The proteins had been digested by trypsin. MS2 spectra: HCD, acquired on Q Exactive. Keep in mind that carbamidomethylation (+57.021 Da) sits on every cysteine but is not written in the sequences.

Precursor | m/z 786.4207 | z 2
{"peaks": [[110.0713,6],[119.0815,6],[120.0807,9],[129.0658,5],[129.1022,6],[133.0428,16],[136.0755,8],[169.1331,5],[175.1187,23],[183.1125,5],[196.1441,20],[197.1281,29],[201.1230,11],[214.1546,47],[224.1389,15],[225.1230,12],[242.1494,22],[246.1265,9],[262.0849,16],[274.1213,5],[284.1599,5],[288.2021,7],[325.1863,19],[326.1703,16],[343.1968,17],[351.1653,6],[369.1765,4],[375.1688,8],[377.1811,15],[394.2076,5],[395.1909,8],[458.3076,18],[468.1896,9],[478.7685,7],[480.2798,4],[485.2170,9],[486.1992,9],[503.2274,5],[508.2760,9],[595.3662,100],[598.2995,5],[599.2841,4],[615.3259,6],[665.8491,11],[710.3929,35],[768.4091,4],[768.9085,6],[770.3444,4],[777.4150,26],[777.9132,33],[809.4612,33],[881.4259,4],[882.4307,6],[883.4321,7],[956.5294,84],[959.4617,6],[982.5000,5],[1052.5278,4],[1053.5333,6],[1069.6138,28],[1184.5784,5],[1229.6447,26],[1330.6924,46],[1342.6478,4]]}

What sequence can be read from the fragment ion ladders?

The precursor at m/z 786.4207 with charge 2+ has a neutral mass of 1570.827 Da.

y ladder, read from the C-terminal end, beginning with water plus a proton (19.018):
y1 175.1187: +156.1009 = R
y2 288.2021: +113.0834 = L/I
y4 458.3076: +170.1055 = a gap that fits A + V, or G + L/I (order open)
y5 595.3662: +137.0586 = H
y6 710.3929: +115.0267 = D
y7 809.4612: +99.0683 = V
y8 956.5294: +147.0682 = F
y9 1069.6138: +113.0844 = L/I
y10 1229.6447: +160.0309 = C(+57.02)
y11 1330.6924: +101.0477 = T
Remaining mass between the last y ion and MH+: 241.14 = a gap that fits L/I + Q (order open)

From a start of one proton (1.007), the b ions read from the N-terminal end:
b2 242.1494: +241.1421 = a gap that fits L/I + Q (order open)
b3 343.1968: +101.0474 = T
b4 503.2274: +160.0306 = C(+57.02)

Combined: [241.1421 Da]TCLFVDH[170.1055 Da]LR. These steps give only the mass of each gap. Mass does not tell L from I, so L stands for either.

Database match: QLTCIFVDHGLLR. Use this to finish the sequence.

QL weighs 241.143, for the gap of 241.1421.
GL weighs 170.106, for the gap of 170.1055.
Total: 1570.829 Da calculated, 1570.827 Da from the precursor.

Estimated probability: 99%
Fragment assignments: 110.0713 is imm(H); 120.0807 is imm(F); 133.0428 is imm(C(cam)); 175.1187 is y1; 214.1546 is a2; 224.1389 is b2-H2O; 225.1230 is b2-NH3; 242.1494 is b2; 246.1265 is int(CI-CO); 262.0849 is int(TC); 274.1213 is int(CI); 288.2021 is y2; 325.1863 is b3-H2O; 326.1703 is b3-NH3; 343.1968 is b3; 375.1688 is int(LTC); 458.3076 is y4; 478.7685 is y8^2; 485.2170 is b4-H2O; 486.1992 is b4-NH3; 503.2274 is b4; 595.3662 is y5; 598.2995 is b5-H2O; 599.2841 is b5-NH3; 615.3259 is y10^2; 665.8491 is y11^2; 710.3929 is y6; 777.4150 is prec-H2O^2; 777.9132 is prec-NH3^2; 809.4612 is y7; 956.5294 is y8; 959.4617 is b8-H2O; 1069.6138 is y9; 1229.6447 is y10; 1330.6924 is y11